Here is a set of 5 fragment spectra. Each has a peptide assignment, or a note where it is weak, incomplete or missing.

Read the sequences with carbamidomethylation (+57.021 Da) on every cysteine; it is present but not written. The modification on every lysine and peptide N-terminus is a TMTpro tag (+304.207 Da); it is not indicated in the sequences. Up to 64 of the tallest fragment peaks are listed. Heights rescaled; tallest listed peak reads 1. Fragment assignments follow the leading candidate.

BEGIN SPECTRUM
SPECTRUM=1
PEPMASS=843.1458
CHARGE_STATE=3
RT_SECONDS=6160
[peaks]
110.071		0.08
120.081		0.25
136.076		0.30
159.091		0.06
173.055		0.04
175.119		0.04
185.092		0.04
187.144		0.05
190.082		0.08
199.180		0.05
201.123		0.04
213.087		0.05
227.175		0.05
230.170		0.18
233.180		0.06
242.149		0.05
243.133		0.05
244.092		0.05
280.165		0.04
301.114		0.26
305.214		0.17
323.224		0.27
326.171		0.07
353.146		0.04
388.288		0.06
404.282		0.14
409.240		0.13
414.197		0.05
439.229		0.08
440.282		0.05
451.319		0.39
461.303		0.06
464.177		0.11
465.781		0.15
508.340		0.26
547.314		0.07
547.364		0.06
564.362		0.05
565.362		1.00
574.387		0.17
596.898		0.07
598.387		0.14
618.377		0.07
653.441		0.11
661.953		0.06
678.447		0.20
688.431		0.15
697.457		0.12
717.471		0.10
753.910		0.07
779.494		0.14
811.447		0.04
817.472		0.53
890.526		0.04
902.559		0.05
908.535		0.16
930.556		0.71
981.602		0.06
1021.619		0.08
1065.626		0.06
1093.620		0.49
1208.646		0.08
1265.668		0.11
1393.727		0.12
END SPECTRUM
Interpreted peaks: 451.319 = y_1, 508.340 = y_2, 565.362 = y_3, 678.447 = y_4, 779.494 = y_5, 908.535 = y_6, 1021.619 = y_7, 404.282 = b_1, 461.303 = b_2, 574.387 = b_3, 688.431 = b_4, 817.472 = b_5, 930.556 = b_6, 1093.620 = b_7, 1208.646 = b_8, 1265.668 = b_9, 1393.727 = b_10, 890.526 = y_6-H2O, 902.559 = a_6, 1065.626 = a_7, 173.055 = internal-N(deam)G, 199.180 = internal-IL-CO, 227.175 = internal-IL, 242.149 = internal-QI, 243.133 = internal-EL, 244.092 = internal-NE, 301.114 = internal-N(deam)GQ, 414.197 = internal-GLNE, 464.177 = internal-YN(deam)GQ, 136.076 = imm Y, 305.214 = intact tag
Likeliest peptide: VGLNELYN(deam)GQILETIGGK, near certain, 98%
Chemical formula: C101[13C]14H189N23[15N]4O35; Matched intensity: 68%; Bonds covered: 17 of 17; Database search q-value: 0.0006; Taxon: Homo sapiens

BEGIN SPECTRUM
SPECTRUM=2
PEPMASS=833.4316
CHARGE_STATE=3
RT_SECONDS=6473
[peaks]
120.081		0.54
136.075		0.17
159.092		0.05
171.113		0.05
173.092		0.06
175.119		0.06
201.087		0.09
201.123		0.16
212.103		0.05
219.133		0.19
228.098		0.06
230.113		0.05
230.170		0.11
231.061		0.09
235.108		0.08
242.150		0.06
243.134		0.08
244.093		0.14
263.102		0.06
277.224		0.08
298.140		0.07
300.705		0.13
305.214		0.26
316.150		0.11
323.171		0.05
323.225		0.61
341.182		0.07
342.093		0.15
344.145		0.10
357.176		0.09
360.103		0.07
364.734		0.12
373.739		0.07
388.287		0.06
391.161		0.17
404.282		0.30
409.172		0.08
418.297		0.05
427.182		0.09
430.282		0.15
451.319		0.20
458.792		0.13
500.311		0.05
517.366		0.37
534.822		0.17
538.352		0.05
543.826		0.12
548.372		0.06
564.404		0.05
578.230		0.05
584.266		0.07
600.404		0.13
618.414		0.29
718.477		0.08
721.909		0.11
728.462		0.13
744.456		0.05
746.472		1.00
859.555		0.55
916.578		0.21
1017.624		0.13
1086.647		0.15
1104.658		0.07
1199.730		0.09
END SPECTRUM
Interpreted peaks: 219.133 = y_2, 578.230 = y_5, 404.282 = b_1, 517.366 = b_2, 618.414 = b_3, 746.472 = b_4, 859.555 = b_5, 916.578 = b_6, 1017.624 = b_7, 1104.658 = b_8, 201.123 = y_2-H2O, 316.150 = y_3-H2O, 600.404 = b_3-H2O, 728.462 = b_4-H2O, 1086.647 = b_8-H2O, 1199.730 = b_9-H2O, 718.477 = a_4, 171.113 = internal-IG, 173.092 = internal-EA-CO, 201.087 = internal-EA, 212.103 = internal-TQ-H2O, 230.113 = internal-TQ, 231.061 = internal-DD, 235.108 = internal-DF-CO, 242.150 = internal-QI, 243.134 = internal-IE, 244.093 = internal-QD, 263.102 = internal-DF, 342.093 = internal-EDD-H2O, 344.145 = internal-DDL, 357.176 = internal-IQD, 360.103 = internal-EDD, 391.161 = internal-QDF, 120.081 = imm F, 305.214 = intact tag
Likeliest peptide: VLTQIGTSIQDFIEAEDDLS, near certain, 99%
Chemical formula: C103[13C]7H177N23[15N]2O40; Matched intensity: 67%; Bonds covered: 10 of 19; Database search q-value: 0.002; Taxon: Homo sapiens

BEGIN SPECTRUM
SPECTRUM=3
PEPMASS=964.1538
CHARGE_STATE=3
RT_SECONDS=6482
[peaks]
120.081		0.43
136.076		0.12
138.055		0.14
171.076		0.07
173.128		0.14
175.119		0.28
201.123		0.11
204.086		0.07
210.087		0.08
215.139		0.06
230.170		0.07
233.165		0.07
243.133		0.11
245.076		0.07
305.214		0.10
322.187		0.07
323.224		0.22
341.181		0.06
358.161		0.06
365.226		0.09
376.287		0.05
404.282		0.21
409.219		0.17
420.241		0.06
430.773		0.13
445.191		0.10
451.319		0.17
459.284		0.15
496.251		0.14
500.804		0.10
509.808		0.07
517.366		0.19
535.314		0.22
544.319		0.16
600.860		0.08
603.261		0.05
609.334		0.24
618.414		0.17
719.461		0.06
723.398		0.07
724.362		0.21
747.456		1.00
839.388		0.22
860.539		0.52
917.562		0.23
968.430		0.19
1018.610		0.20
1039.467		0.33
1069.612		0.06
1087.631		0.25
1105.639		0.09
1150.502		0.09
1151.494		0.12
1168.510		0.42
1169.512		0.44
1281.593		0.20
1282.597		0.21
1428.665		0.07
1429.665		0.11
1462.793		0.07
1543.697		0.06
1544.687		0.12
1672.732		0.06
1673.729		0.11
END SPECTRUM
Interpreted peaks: 175.119 = y_1, 322.187 = y_2, 409.219 = y_3, 496.251 = y_4, 609.334 = y_5, 724.362 = y_6, 839.388 = y_7, 968.430 = y_8, 1039.467 = y_9, 1168.510 = y_10, 1281.593 = y_11, 1428.665 = y_12, 1543.697 = y_13, 1672.732 = y_14, 404.282 = b_1, 517.366 = b_2, 618.414 = b_3, 747.456 = b_4, 860.539 = b_5, 917.562 = b_6, 1018.610 = b_7, 1105.639 = b_8, 1462.793 = b_11, 1150.502 = y_10-H2O, 1151.494 = y_10-NH3, 1087.631 = b_8-H2O, 376.287 = a_1, 719.461 = a_4, 173.128 = internal-SI-CO, 201.123 = internal-SI, 215.139 = internal-LT, 243.133 = internal-Q(deam)I, 245.076 = internal-Q(deam)D, 358.161 = internal-IQ(deam)D, 445.191 = internal-SIQ(deam)D, 120.081 = imm F, 305.214 = intact tag, 1169.512 = y_10 13C, 1282.597 = y_11 13C, 1429.665 = y_12 13C, 1673.729 = y_14 13C
Likeliest peptide: VLTQ(deam)IGTSIQ(deam)DFIEAEDDLSSFR, near certain, 99%
Chemical formula: C121[13C]7H201N27[15N]2O46; Matched intensity: 77%; Bonds covered: 22 of 22; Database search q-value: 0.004; Taxon: Homo sapiens

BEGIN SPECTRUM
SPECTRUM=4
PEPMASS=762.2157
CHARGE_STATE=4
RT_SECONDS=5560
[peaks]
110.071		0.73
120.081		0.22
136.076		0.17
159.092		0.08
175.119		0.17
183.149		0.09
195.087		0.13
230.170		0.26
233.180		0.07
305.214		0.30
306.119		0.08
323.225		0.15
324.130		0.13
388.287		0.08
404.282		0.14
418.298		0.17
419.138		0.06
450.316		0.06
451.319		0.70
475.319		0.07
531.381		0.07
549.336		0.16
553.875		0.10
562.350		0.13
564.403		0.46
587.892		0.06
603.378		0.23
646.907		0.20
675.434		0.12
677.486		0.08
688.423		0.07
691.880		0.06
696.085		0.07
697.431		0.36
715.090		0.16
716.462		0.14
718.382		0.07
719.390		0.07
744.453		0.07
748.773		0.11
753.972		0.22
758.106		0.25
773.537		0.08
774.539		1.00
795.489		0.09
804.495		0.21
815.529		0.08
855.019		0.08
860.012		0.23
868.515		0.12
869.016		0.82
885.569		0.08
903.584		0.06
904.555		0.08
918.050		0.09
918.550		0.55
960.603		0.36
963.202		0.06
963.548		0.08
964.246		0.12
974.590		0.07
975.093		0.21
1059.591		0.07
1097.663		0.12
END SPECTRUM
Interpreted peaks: 451.319 = y_1, 564.403 = y_2, 677.486 = y_3, 774.539 = y_4, 903.584 = y_5, 960.603 = y_6, 1097.663 = y_7, 549.336 = y_7^2, 418.298 = b_1, 531.381 = b_2, 553.875 = b_4^2, 646.907 = b_6^2, 697.431 = b_7^2, 753.972 = b_8^2, 804.495 = b_9^2, 869.016 = b_10^2, 918.550 = b_11^2, 975.093 = b_12^2, 696.085 = b_13^3, 715.090 = b_14^3, 758.106 = b_15^3, 885.569 = y_5-H2O, 868.515 = y_13-H2O^2, 688.423 = b_7-H2O^2, 795.489 = b_9-H2O^2, 860.012 = b_10-H2O^2, 195.087 = internal-HG, 306.119 = internal-HGE-H2O, 324.130 = internal-HGE, 110.071 = imm H, 305.214 = intact tag
Likeliest peptide: LIKE(me)GETITEVIHGEPIIK, likely, 80%; else LIKEGE(me)TITEVIHGEPIIK, long shot, 10%
Localization is not certain.
Taxon: Homo sapiens

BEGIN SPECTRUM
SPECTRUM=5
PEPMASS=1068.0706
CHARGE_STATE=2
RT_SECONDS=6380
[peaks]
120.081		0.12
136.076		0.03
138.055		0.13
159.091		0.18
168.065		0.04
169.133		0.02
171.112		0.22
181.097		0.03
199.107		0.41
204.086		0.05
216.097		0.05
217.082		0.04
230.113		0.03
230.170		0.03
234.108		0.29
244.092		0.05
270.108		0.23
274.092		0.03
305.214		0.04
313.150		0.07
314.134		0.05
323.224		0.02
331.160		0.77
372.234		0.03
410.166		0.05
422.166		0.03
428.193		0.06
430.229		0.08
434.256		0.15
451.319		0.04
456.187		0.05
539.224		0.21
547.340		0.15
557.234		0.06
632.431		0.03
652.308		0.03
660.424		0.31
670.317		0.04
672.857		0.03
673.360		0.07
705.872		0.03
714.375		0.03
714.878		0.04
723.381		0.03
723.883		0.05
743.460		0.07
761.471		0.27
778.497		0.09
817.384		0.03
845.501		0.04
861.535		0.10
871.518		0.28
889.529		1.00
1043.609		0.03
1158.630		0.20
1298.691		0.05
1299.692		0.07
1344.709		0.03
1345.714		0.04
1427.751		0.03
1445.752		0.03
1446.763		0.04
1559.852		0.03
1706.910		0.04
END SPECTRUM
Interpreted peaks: 234.108 = y_2, 331.160 = y_3, 430.229 = y_4, 434.256 = b_1, 547.340 = b_2, 660.424 = b_3, 761.471 = b_4, 889.529 = b_5, 1043.609 = b_7, 1158.630 = b_8, 1344.709 = b_9, 1445.752 = b_10, 216.097 = y_2-H2O, 217.082 = y_2-NH3, 313.150 = y_3-H2O, 314.134 = y_3-NH3, 673.360 = y_6-NH3, 743.460 = b_4-H2O, 871.518 = b_5-H2O, 1427.751 = b_10-H2O, 632.431 = a_3, 861.535 = a_5, 171.112 = internal-PT-CO, 181.097 = internal-PT-H2O, 199.107 = internal-PT, 230.113 = internal-TQ, 270.108 = internal-PGD, 456.187 = internal-PGDW, 557.234 = internal-PGDWT, 670.317 = internal-PGDWTL, 120.081 = imm F, 159.091 = imm W, 305.214 = intact tag, 1345.714 = b_9 13C, 1446.763 = b_10 13C
Likeliest peptide: ELLTQPGDWTLFVPTN, near certain, 99%
Chemical formula: C93[13C]7H152N20[15N]2O29; Matched intensity: 80%; Bonds covered: 12 of 15; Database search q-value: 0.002; Taxon: Homo sapiens

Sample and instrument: Organism(s): Homo sapiens. Peptides were generated by digestion with trypsin. Fragment spectra were generated by HCD and measured on Orbitrap Exploris 480.